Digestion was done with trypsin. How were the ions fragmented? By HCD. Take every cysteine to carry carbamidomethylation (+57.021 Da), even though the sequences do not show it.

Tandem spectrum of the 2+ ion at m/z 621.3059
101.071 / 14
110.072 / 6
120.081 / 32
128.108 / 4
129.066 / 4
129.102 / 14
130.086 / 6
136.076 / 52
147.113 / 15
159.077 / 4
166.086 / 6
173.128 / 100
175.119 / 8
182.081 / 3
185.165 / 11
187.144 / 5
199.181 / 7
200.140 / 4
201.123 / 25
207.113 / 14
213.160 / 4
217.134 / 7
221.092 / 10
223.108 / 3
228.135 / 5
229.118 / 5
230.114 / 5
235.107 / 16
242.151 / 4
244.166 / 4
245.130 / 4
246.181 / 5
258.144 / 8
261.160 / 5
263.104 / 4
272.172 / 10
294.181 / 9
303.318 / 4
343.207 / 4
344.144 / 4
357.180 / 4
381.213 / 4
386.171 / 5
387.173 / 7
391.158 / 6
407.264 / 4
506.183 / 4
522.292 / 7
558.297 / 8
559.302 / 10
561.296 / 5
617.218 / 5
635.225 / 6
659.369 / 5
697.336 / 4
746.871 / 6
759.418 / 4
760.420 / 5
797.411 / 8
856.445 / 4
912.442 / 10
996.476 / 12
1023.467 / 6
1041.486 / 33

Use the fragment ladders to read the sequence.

Precursor m/z = 621.3059, charge = 2+, neutral mass = 1240.597 Da.

y fragments, read from the C-terminus, starting with one water and one proton (19.018):
y1 147.113: +128.095 = K
y2 294.181: +147.068 = F
y3 407.264: +113.083 = L/I
y4 522.292: +115.028 = D
y6 797.411: +275.119 = maybe F + Q, or K + M(+15.99); order not shown
y7 912.442: +115.031 = D
y8 1041.486: +129.044 = E
Mass difference, last y ion to MH+: 200.12 = maybe L/I + S, or T + V; order not shown

These singly charged ions give only part of the sequence: [200.12 Da]ED[275.119 Da]DLFK. L is written for L/I.

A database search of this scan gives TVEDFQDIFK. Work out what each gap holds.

200.12 Da is TV, whose residues add up to 200.116.
275.119 Da is FQ, whose residues add up to 275.127.
Total: 1240.598 Da calculated, 1240.597 Da from the precursor.

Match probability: 99%
Matched peaks:
101.071	imm. Q
120.081	imm. F
129.102	y1-18
130.086	y1-17
147.113	y1
173.128	a2
201.123	b2
229.118	VE internal
235.107	DF-28 internal
261.160	IF internal
263.104	DF internal
294.181	y2
344.144	VED internal
391.158	DFQ internal
407.264	y3
522.292	y4
797.411	y6
912.442	y7
1023.467	y8-18
1041.486	y8